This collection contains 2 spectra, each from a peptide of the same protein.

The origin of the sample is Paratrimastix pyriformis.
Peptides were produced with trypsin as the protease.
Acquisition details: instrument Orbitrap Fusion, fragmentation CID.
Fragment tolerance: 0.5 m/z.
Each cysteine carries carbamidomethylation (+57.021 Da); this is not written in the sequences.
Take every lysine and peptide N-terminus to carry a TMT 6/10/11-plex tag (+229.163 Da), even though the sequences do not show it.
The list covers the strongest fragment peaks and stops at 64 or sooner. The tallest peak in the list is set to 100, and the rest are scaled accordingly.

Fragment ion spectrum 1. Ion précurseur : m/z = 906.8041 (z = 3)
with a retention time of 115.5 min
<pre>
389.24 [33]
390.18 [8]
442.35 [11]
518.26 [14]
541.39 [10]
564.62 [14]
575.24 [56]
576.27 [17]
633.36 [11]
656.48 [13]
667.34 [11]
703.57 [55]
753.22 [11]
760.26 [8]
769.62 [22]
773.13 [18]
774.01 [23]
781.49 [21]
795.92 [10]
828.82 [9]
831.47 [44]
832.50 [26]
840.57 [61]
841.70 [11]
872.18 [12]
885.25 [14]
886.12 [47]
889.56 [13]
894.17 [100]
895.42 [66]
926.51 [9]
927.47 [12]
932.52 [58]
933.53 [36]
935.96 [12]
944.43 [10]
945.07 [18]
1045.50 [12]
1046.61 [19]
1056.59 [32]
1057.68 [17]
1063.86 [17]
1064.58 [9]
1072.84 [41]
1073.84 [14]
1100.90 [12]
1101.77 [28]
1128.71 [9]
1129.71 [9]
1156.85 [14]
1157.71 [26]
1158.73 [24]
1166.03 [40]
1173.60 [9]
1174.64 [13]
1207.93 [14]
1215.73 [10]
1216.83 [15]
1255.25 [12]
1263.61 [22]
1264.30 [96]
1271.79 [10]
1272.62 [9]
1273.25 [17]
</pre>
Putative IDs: {"VIVDLASETGGNCQLTQQGETIR": 0.99}
Fragment ions:
- 389.24: y3
- 390.18: y3 isotope
- 442.35: b2
- 518.26: y4
- 541.39: b3
- 575.24: y5
- 576.27: y5 isotope
- 656.48: b4
- 667.34: y11 2+
- 703.57: y6
- 753.22: y13 2+
- 769.62: b5
- 781.49: y14 2+
- 831.47: y7
- 832.50: y7 isotope
- 840.57: b6
- 841.70: b6 isotope
- 894.17: b15 2+
- 932.52: y8
- 933.53: y8 isotope
- 944.43: b16 2+
- 1045.50: y9
- 1056.59: b8
- 1057.68: b8 isotope
- 1072.84: b18 2+
- 1157.71: b9
- 1158.73: b9 isotope
- 1166.03: b20 2+
- 1173.60: y10
- 1271.79: b11
- 1272.62: b11 isotope

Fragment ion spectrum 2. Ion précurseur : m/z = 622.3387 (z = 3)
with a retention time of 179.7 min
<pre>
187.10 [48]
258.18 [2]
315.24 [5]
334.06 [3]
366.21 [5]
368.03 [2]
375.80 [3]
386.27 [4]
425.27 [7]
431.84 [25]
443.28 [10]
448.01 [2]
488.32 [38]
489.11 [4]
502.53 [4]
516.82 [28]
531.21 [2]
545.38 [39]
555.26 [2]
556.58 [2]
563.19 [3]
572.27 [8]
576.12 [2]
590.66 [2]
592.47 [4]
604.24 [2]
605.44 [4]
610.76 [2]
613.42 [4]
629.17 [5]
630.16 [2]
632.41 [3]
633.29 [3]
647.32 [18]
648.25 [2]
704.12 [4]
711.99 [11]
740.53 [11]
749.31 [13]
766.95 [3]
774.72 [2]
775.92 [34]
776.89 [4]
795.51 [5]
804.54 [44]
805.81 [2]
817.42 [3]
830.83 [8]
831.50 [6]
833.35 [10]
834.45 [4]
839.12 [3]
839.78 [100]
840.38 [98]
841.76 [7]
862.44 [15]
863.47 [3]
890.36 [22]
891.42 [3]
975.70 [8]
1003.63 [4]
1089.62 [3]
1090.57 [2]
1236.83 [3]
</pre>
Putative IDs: {"SFVSVILGGFGEGAGAPA": 0.99}
Fragment ions:
- 187.10: y2
- 258.18: y3
- 315.24: y4
- 386.27: y5
- 425.27: y6-H2O
- 431.84: b6 2+
- 443.28: y6
- 488.32: b7 2+
- 516.82: b8 2+
- 545.38: b9 2+
- 563.19: b3
- 572.27: y7
- 629.17: y8
- 630.16: y8 isotope
- 632.41: b4-H2O
- 647.32: b11 2+
- 711.99: b12 2+
- 740.53: b13 2+
- 749.31: b5
- 766.95: b14-H2O 2+
- 775.92: b14 2+
- 795.51: b15-H2O 2+
- 804.54: b15 2+
- 833.35: y10
- 834.45: y10 isotope
- 839.78: b16 2+
- 862.44: b6
- 863.47: b6 isotope
- 890.36: y11
- 891.42: y11 isotope
- 975.70: b7
- 1003.63: y12
- 1089.62: b9
- 1090.57: b9 isotope
- 1236.83: b10

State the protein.
NAD(P) transhydrogenase, mitochondrial (PAPYR_8461, B0F474).

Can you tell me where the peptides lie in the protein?
SFVSVILGGFGEGAGAPA (299-316), VIVDLASETGGNCQLTQQGETIR (821-843).

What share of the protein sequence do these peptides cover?
They cover 4% of the protein, 41 of its 1151 residues.